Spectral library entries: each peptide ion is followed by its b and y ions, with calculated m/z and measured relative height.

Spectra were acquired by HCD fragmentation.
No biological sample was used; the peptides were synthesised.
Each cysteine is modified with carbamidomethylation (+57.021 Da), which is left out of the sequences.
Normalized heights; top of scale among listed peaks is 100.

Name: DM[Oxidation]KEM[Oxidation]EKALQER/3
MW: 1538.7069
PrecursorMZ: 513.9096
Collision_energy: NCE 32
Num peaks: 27
175.119 19 y1
216.614 1 y3++
263.070 15 b2
273.156 3 y4++
304.162 8 y2
308.674 2 y5++
372.722 12 y6++
391.165 2 b3
432.220 38 y3
437.243 3 y7++
462.694 3 b7++
498.212 7 b8++
510.761 19 y8++
520.207 4 b4
545.304 54 y4
554.754 2 b9++
575.282 39 y9++
616.341 79 y5
639.330 100 y10++
667.243 2 b5
683.305 1 b11++
712.847 4 y11++
744.436 8 y6
796.285 4 b6
873.479 4 y7
924.380 1 b7
1149.557 1 y9

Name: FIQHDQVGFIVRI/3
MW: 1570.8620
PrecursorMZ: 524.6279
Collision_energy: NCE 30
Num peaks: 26
132.102 2 y1
250.681 3 y4++
261.160 11 b2
288.203 7 y2
321.156 1 b5++
324.216 2 y5++
385.185 7 b6++
387.271 42 y3
389.218 2 b3
463.230 1 b8++
500.355 48 y4
526.277 3 b4
592.333 9 y10++
641.304 9 b5
647.424 25 y5
656.362 3 y11++
704.445 100 y6
712.904 5 y12++
769.363 34 b6
803.514 10 y7
868.431 5 b7
925.453 11 b8
931.572 3 y8
1046.599 7 y9
1072.521 3 b9
1183.658 2 y10

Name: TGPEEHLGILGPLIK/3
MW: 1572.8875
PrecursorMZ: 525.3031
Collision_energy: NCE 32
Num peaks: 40
147.113 43 y1
159.076 75 b2
235.670 6 y4++
256.129 3 b3
260.197 30 y2
264.181 3 y5++
320.723 10 y6++
326.140 8 b6++
373.281 4 y3
377.265 2 y7++
382.682 2 b7++
385.172 3 b4
411.193 5 b8++
462.318 1 y9++
467.735 4 b9++
470.334 31 y4
514.214 2 b5
524.277 1 b10++
527.355 94 y5
530.847 21 y10++
552.788 3 b11++
595.369 15 y11++
601.314 2 b12++
640.439 86 y6
651.273 15 b6
659.890 25 y12++
708.417 100 y13++
736.927 73 y14++
753.523 16 y7
764.357 1 b7
810.545 83 y8
821.379 10 b8
923.629 25 y9
934.463 7 b9
1047.547 2 b10
1060.688 9 y10
1104.568 4 b11
1189.730 4 y11
1314.705 1 b13
1318.773 1 y12

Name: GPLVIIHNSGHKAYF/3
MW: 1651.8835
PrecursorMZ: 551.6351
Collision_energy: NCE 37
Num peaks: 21
155.081 100 b2
166.086 17 y1
268.166 38 b3
329.150 21 y2
367.234 6 b4
405.201 1 y7++
462.222 2 y8++
528.282 12 y4
530.752 27 y9++
587.294 9 y10++
643.836 6 y11++
665.341 3 y5
693.370 10 y12++
722.362 3 y6
749.912 3 y13++
809.394 6 y7
923.437 14 y8
988.557 2 b10
1060.496 13 y9
1173.580 5 y10
1286.664 1 y11

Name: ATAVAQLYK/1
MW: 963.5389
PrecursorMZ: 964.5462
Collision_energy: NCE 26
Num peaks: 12
147.113 17 y1
244.129 15 b3
343.198 29 b4
414.235 35 b5
423.260 37 y3
542.293 68 b6
551.319 49 y4
622.356 64 y5
655.377 100 b7
721.424 21 y6
792.461 22 y7
818.441 23 b8